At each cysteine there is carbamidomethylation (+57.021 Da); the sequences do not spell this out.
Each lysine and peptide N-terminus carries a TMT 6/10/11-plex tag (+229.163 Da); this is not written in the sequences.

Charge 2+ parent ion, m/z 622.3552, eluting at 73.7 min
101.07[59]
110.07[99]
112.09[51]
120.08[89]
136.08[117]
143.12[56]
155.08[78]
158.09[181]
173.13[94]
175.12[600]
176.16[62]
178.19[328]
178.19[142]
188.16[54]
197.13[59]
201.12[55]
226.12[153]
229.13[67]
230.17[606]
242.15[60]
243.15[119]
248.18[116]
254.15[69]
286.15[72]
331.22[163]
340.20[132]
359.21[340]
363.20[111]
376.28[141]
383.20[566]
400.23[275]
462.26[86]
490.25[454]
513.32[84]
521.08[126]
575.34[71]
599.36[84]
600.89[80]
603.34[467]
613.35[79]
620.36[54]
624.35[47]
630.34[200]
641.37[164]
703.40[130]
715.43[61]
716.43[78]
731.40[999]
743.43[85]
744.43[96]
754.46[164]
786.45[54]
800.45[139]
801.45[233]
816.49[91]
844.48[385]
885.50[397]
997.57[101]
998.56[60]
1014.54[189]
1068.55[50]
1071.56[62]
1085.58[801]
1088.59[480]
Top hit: EMIQLPGAR (very strong, 99%)
Formula: C51[13C]4H95N14[15N]O15S; Calculated monoisotopic mass: 1242.6957 Da; Share of listed intensity explained: 59%; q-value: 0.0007; Species: Homo sapiens; Measured neutral mass: 1242.696 Da; Order not fixed by the main ion series: P6-G7
Matched peaks: {"101.07": "imm. Q", "112.09": "imm. R-NH3", "155.08": "int. PG", "158.09": "y1-NH3", "175.12": "y1", "226.12": "int. PGA", "229.13": "y2-NH3", "230.17": "intact tag", "242.15": "int. IQ", "286.15": "y3-NH3", "331.22": "a1", "359.21": "b1", "383.20": "y4-NH3", "400.23": "y4", "462.26": "a2", "490.25": "b2", "513.32": "y5", "575.34": "a3", "603.34": "b3", "613.35": "p-H2O 2+", "624.35": "y6-NH3", "641.37": "y6", "703.40": "a4", "731.40": "b4", "754.46": "y7", "816.49": "a5", "844.48": "b5", "885.50": "y8", "998.56": "b7"}

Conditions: In terms of species, the sample is from Homo sapiens. Peptides were produced with trypsin as the protease. The fragmentation method was HCD, and the measurements were made on Q Exactive.